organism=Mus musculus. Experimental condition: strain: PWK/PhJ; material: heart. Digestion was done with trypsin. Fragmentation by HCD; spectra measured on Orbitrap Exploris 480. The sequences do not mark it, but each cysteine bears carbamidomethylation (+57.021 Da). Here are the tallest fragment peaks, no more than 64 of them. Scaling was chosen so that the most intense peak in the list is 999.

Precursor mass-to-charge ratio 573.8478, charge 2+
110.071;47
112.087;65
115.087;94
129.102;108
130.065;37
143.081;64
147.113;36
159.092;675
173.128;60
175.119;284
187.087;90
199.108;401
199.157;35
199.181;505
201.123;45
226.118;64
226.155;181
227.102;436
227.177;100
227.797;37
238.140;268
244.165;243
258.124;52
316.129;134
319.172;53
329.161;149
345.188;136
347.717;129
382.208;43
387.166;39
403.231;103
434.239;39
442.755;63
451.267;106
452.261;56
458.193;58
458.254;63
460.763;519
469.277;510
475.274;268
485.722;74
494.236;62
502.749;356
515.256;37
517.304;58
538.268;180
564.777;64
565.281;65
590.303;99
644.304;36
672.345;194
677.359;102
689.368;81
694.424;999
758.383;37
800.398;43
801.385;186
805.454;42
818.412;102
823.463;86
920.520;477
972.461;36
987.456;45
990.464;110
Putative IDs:
1) LLPEPKPQPK - almost certain, 99%
Formula: C54H91N13O14; Calculated mass: 1145.6808 Da; Precursor error: +0.2 ppm; Matched intensity: 44%; Bonds covered: 7 of 9; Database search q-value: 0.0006; Protein's organism: Mus musculus; Order not fixed by the main ion series: P5-K6, P7-Q8
Identified fragments:
110.071;47 unknown
112.087;65 unknown
115.087;94 unknown
129.102;108 y1-18
130.065;37 unknown
143.081;64 unknown
147.113;36 y1
159.092;675 unknown
173.128;60 unknown
175.119;284 unknown
187.087;90 unknown
199.108;401 unknown
199.157;35 unknown
199.181;505 a2
201.123;45 unknown
226.118;64 unknown
226.155;181 y2-18
227.102;436 unknown
227.177;100 b2
227.797;37 unknown
238.140;268 unknown
244.165;243 y2
258.124;52 unknown
316.129;134 unknown
319.172;53 unknown
329.161;149 unknown
345.188;136 unknown
347.717;129 y6^2
382.208;43 unknown
387.166;39 unknown
403.231;103 y7-18^2
434.239;39 unknown
442.755;63 unknown
451.267;106 y4-18
452.261;56 b8^2
458.193;58 unknown
458.254;63 unknown
460.763;519 y8^2
469.277;510 y4
475.274;268 unknown
485.722;74 unknown
494.236;62 unknown
502.749;356 unknown
515.256;37 unknown
517.304;58 y9^2
538.268;180 unknown
564.777;64 unknown
565.281;65 unknown
590.303;99 unknown
644.304;36 unknown
672.345;194 unknown
677.359;102 int. PEPKPQ
689.368;81 unknown
694.424;999 y6
758.383;37 unknown
800.398;43 unknown
801.385;186 unknown
805.454;42 y7-18
818.412;102 unknown
823.463;86 y7
920.520;477 y8
972.461;36 unknown
987.456;45 unknown
990.464;110 unknown
Probably mixed in: AAWEVDSGRR, 2+, precursor 573.79. Ions: 143.081 is b2, 175.119 is y1, 329.161 is b3, 475.274 is y4, 590.303 is y5, 689.368 is y6, 818.412 is y7